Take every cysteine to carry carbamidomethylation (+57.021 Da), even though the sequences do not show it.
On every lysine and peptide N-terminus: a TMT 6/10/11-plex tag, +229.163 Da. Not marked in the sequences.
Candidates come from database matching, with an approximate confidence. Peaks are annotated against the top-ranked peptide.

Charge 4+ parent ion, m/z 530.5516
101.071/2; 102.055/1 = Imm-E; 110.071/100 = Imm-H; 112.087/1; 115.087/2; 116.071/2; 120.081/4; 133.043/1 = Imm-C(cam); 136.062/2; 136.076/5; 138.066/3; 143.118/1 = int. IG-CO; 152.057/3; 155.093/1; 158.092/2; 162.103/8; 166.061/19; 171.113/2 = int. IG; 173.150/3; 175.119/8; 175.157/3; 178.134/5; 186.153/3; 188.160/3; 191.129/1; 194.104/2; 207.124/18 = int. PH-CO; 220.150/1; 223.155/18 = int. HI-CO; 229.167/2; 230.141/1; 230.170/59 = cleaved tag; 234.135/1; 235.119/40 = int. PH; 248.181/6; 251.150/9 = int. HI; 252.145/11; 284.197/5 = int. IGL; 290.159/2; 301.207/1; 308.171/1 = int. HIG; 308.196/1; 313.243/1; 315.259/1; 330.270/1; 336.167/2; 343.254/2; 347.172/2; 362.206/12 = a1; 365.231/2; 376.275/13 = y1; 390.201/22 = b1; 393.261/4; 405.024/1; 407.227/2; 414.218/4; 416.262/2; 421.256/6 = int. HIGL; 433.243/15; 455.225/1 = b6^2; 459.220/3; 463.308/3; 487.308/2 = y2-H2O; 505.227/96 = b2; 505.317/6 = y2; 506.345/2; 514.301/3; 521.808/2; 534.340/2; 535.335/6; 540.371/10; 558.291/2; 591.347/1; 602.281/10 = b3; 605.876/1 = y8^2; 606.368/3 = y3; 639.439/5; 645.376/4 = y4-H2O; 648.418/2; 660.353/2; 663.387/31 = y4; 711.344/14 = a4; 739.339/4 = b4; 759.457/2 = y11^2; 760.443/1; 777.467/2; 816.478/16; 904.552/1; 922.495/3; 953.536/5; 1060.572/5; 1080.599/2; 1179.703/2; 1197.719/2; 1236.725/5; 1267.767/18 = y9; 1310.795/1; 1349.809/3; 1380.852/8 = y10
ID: CDPHIGLLHR[+28.0313]GTEK
Certainty: fairly high, 85%
Calculated monoisotopic mass: 2118.1774 Da
Precursor mass error: -0.0 ppm
Backbone bonds with an ion: 10 of 13
Protein: NADH dehydrogenase [ubiquinone] iron-sulfur protein 2, mitochondrial (NDUFS2, O75306)
Residues: 109-122
Precursor neutral mass: 2118.177 Da
Order not fixed by the main ion series: L7-R10

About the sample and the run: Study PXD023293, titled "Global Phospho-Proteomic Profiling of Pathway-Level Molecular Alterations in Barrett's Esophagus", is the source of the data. Organism(s): Homo sapiens. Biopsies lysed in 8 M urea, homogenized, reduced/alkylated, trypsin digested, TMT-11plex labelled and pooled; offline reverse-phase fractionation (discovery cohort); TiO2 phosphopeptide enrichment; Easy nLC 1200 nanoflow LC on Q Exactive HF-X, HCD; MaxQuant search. Sample conditions: material: esophageal biopsy; multiplexed: Barrett's esophagus, paired adjacent normal and non-Barrett's control biopsies. The enzyme used for digestion was trypsin. MS instrument: Q Exactive HF-X. Peaks come from MaxQuant's processed lists, in which most multiply charged fragments are given as 1+.